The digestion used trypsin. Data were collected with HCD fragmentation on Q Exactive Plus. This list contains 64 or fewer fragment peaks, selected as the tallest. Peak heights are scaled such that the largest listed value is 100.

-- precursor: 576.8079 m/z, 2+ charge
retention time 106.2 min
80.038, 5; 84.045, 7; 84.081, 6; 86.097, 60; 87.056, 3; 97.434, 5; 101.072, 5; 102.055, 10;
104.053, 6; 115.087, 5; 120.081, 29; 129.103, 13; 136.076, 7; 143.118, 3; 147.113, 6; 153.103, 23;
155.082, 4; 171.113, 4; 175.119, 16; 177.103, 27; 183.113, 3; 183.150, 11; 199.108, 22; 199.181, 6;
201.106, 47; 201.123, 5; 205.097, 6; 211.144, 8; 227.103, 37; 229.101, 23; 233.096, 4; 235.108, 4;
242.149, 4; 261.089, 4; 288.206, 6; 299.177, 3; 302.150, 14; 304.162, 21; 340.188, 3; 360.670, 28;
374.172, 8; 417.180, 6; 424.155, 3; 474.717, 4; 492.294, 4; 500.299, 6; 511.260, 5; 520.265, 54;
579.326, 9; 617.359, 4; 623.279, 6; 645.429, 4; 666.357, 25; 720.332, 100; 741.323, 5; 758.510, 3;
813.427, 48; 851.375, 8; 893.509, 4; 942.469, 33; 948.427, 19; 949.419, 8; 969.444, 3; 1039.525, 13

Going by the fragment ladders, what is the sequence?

The precursor at m/z 576.8079, charge 2+, has a neutral mass of 1151.601 Da.

y ladder as read from the C-terminus, with water plus a proton (19.018) as the base:
y1 175.119: +156.101 = R
y(n) 492.294: +317.175 = a gap, not read here
y(n) 579.326: +87.032 = S
y(n) 666.357: +87.031 = S
y(n) 813.427: +147.070 = F
y(n) 942.469: +129.042 = E
y(n) 1039.525: +97.056 = P
MH+ - last y ion: 113.08 = L/I

b ladder from the N-terminus, baseline proton = 1.007:
b2 211.144: +210.137 = a gap that could be L/I + P
b3 340.188: +129.044 = E

That gives LPEFSS<317.175>R; these steps do not settle the rest. L is written for L/I.

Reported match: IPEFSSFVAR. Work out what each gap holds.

317.175 = FVA (calculated 317.174)
Total: 1151.598 Da calculated, 1151.601 Da from the precursor.

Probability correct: 85%
Also possible: LPEFSFEKR, 15%
Peaks accounted for (first sequence): 84.05 = Imm-E-H2O | 86.10 = Imm-L/I | 102.06 = Imm-E | 120.08 = Imm-F | 175.12 = y1 | 183.15 = a2 | 211.14 = b2 | 340.19 = b3 | 374.17 = internal PEF | 492.29 = y4 | 511.26 = y9-H2O 2+ | 520.27 = y9 2+ | 579.33 = y5 | 666.36 = y6 | 813.43 = y7 | 942.47 = y8 | 1039.53 = y9
Probable co-eluting peptide: GFPMPGFDER, charge 2, m/z 576.76; its peaks: 205.10 = b2 | 302.15 = b3 | 304.16 = y2 | 623.28 = y5 | 720.33 = y6 | 851.38 = y7 | 948.43 = y8